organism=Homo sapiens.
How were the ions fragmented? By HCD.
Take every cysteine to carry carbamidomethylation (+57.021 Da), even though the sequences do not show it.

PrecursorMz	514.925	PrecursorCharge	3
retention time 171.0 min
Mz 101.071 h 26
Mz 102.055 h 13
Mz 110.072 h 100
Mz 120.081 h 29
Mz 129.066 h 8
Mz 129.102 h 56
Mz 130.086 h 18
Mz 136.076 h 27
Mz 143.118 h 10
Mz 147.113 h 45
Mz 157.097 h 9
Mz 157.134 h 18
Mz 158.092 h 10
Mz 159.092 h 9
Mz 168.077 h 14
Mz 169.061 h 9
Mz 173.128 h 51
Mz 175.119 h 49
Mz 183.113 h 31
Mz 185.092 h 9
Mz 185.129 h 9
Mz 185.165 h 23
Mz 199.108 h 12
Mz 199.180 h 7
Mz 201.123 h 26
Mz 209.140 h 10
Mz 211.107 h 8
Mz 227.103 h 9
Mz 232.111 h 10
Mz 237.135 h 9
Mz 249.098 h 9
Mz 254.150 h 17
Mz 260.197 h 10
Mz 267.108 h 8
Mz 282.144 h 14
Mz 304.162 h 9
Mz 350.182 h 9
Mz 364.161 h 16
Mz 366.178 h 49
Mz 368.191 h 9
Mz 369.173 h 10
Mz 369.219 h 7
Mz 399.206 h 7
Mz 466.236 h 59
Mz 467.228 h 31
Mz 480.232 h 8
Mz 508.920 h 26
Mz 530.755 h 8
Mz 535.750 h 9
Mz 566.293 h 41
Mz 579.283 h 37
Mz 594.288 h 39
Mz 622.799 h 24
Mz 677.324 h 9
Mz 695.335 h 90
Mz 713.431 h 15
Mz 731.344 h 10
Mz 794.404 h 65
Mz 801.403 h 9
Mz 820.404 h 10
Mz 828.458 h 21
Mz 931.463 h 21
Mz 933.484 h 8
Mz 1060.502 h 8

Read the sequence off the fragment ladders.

Precursor m/z 514.925 at 3+ works out to 1541.753 Da neutral mass.

y series, C-terminal end first, starting from the mass of water plus a proton (19.018):
y1 175.119: +156.101 = R
y2 304.162: +129.043 = E
y3 467.228: +163.066 = Y
y4 566.293: +99.065 = V
y5 695.335: +129.042 = E
y6 794.404: +99.069 = V
y7 931.463: +137.059 = H
y8 1060.502: +129.039 = E
Going from the last y ion to the whole peptide (MH+): 482.26 = residues left unassigned

These steps get as far as {482.26}EHVEVYER, leaving the gaps open.

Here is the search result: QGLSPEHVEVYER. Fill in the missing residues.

Gap 482.26 -> QGLSP (482.249)
Total: 1541.747 Da calculated, 1541.753 Da from the precursor.

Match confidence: confident
Peak assignments: Imm-H = 110.072, y5 = 695.335, y6 = 794.404, y7(2+) = 466.236, int(LS-CO) = 173.128, y1 = 175.119, b7-H2O(2+) = 366.178, y4 = 566.293, b6-H2O = 594.288, y9(2+) = 579.283, int(LS-H2O) = 183.113, y3 = 467.228, Imm-Y = 136.076, prec-H2O(3+) = 508.920, a1 = 101.071, int(LS) = 201.123, y10(2+) = 622.799, y7 = 931.463, int(PEH) = 364.161, b2-H2O = 168.077, b3-NH3 = 282.144, Imm-E = 102.055, int(PE-CO) = 199.108, a2 = 158.092, int(HV-CO) = 209.140, b7-H2O = 731.344, b4-NH3 = 369.173, int(SP-CO) = 157.097, int(PE) = 227.103, b4-H2O = 368.191, b2-NH3 = 169.061, y5-H2O = 677.324, y2 = 304.162, int(SP) = 185.092, int(HV) = 237.135, int(EH-H2O) = 249.098, int(EH) = 267.108, b9-H2O(2+) = 480.232, y8 = 1060.502, y8(2+) = 530.755